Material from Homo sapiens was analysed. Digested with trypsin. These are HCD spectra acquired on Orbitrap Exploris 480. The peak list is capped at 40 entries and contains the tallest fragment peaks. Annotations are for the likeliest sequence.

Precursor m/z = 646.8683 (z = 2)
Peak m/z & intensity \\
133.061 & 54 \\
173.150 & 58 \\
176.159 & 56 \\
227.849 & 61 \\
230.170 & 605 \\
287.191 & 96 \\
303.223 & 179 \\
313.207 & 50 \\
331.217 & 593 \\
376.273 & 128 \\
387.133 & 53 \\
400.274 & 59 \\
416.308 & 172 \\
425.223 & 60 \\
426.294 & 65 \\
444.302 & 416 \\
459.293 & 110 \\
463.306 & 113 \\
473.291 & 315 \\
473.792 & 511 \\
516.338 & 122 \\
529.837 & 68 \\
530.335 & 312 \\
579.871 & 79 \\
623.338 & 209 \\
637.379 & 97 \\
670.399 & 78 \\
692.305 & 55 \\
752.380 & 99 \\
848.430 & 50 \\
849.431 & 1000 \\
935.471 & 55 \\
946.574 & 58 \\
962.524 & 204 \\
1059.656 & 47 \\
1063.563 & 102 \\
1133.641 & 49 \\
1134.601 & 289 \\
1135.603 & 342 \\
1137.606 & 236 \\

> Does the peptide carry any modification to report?
Yes, this peptide carries a TMT 6/10/11-plex tag on the N-terminus, carbamidomethylation on C5 and a TMT 6/10/11-plex tag on K7.

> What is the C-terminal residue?
K, that is, lysine.

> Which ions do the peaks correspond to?
cleaved tag 230.17 | a1 303.22 | b1 331.22 | y1 376.27 | int. PEC[+57.0215] 387.13 | a2 416.31 | y5^2 425.22 | b2-H2O 426.29 | b2 444.30 | y2 463.31 | y3 623.34 | b4 670.40 | y4 752.38 | y5 849.43 | y6 962.52

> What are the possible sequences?
* [+229.1629]-TLPEC[+57.0215]SK[+229.1629], confident

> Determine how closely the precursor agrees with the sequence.
A theoretical m/z of 646.8679 puts the error at +0.7 ppm.

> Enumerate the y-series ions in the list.
y1, y2, y3, y4, y5 and y6.